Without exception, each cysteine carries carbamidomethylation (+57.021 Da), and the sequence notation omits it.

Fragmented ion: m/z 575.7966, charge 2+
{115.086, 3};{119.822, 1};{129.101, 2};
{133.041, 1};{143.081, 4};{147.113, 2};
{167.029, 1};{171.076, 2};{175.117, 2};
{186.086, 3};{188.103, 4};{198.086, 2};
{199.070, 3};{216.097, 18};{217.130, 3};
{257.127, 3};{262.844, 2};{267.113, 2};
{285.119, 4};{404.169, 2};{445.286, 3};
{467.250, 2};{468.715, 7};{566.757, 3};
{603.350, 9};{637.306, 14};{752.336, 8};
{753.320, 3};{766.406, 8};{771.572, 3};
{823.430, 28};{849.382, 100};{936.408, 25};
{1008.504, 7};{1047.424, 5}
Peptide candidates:
1. AAGQGYSAAQVK [0.99]
Elemental formula: C49H79N15O17
Calculated mass: 1149.5778 Da
Precursor mass error: +0.7 ppm
Backbone bonds with an ion: 6 of 11
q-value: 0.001
From protein: HMG-coA reductase degradation 3, isoform A (Hrd3, Q9V415)
Measured neutral mass: 1149.579 Da
Annotation: a2 at 115.086, y1-18 at 129.101, b2 at 143.081, y1 at 147.113, internal AGQ at 257.127, y4 at 445.286, y9-18^2 at 467.250, y6 at 603.350, y7 at 766.406, y8 at 823.430, y10 at 1008.504

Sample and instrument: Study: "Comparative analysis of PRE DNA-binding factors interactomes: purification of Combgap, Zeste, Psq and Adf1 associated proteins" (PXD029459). In terms of species, the sample is from Drosophila melanogaster. Affinity purification coupled to mass spectrometry was used to identify proteins associated with four Polycomb Response Element DNA-binding factors (Combgap, Psq, Zeste and Adf1) in Drosophila. Nuclear extracts from S2 cells were immunoprecipitated with polyclonal antibodies against each factor or with non-immune rabbit IgG as a control, each in triplicate. The protein sample was treated with trypsin for digestion. What were the spectra measured on? Orbitrap Fusion Lumos.